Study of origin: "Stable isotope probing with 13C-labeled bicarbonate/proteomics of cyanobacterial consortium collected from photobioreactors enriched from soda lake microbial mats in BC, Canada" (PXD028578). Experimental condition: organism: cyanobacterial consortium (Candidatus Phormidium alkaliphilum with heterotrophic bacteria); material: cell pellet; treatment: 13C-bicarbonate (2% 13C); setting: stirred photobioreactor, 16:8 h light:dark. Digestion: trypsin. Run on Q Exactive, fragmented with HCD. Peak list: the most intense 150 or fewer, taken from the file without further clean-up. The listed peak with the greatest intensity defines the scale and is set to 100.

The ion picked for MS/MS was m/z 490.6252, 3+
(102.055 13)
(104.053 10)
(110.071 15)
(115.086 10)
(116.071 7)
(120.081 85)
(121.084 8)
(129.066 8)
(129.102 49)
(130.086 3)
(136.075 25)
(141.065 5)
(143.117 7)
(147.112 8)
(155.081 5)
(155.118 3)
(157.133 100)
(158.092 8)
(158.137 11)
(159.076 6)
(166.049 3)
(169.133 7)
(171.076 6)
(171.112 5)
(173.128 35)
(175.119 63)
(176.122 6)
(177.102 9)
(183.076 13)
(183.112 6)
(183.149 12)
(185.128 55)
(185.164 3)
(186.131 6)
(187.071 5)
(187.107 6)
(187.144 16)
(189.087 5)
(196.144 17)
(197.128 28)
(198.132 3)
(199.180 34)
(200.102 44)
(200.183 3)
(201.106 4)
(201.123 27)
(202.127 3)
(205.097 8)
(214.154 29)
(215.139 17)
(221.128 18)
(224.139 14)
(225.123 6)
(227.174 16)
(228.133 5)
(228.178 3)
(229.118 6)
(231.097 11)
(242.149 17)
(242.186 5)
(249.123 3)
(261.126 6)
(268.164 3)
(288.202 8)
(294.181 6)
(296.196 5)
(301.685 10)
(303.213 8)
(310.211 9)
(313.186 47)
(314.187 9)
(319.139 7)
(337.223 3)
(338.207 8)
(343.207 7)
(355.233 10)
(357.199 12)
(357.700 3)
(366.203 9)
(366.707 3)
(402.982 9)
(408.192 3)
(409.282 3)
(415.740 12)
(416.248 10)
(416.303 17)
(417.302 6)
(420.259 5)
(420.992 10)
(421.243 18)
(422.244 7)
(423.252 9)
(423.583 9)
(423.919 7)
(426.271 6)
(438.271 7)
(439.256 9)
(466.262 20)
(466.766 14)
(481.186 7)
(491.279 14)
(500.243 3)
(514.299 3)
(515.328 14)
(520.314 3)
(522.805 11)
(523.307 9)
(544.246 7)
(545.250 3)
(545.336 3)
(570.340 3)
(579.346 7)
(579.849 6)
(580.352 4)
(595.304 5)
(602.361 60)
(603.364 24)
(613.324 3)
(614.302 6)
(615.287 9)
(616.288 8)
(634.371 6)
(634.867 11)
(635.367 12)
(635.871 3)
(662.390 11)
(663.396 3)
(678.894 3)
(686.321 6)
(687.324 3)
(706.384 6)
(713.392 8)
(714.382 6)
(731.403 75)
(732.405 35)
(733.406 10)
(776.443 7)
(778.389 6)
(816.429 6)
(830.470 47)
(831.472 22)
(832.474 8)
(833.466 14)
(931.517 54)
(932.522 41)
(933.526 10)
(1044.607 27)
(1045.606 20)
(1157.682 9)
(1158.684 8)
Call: LAQLLTVEGELKR, 90%
Modifications: none | Formula: C65H116N18O20 | Mass error: -5.1 ppm | Explained intensity: 63% | Cleavages seen: 11 of 12 | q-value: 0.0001 | Observed mass: 1468.854 Da
Annotation: Imm-E 102.055, a2 157.133, y1-17 158.092, a2 isotope 158.137, internal-EG-28 159.076, internal-TV-28 173.128, y1 175.119, y1 isotope 176.122, internal-TV-18 183.112, b2 185.128, b2 isotope 186.131, internal-EG 187.071, internal-LT-28 187.144, internal-LT-18 197.128, internal-LT-18 isotope 198.132, internal-LL-28 199.180, internal-AQ 200.102, internal-LL-28 isotope 200.183, internal-AQ isotope 201.106, internal-TV 201.123, internal-TV isotope 202.127, internal-QL-28 214.154, internal-LT 215.139, internal-LL 227.174, internal-LL isotope 228.178, internal-VE 229.118, internal-QL 242.149, internal-LK 242.186, y5^2 301.685, y2 303.213, b3 313.186, b3 isotope 314.187, internal-QLL 355.233, y6-18^2 357.199, y6-18^2 isotope 357.700, y6^2 366.203, y6^2 isotope 366.707, y7^2 415.740, b4 426.271, y8^2 466.262, y8^2 isotope 466.766, y9^2 522.805, y9^2 isotope 523.307, y4 545.336, y10-18^2 570.340, y10^2 579.346, y10^2 isotope 579.849, y10^2 2nd isotope 580.352, y5 602.361, y5 isotope 603.364, y11-18^2 634.371, y11-17^2 634.867, y11-17^2 isotope 635.367, y11-17^2 2nd isotope 635.871, y12^2 678.894, y6-18 713.392, y6-17 714.382, y6 731.403, y6 isotope 732.405, y6 2nd isotope 733.406, y7 830.470, y7 isotope 831.472, y7 2nd isotope 832.474, y8 931.517, y8 isotope 932.522, y8 2nd isotope 933.526, y9 1044.607, y9 isotope 1045.606, y10 1157.682, y10 isotope 1158.684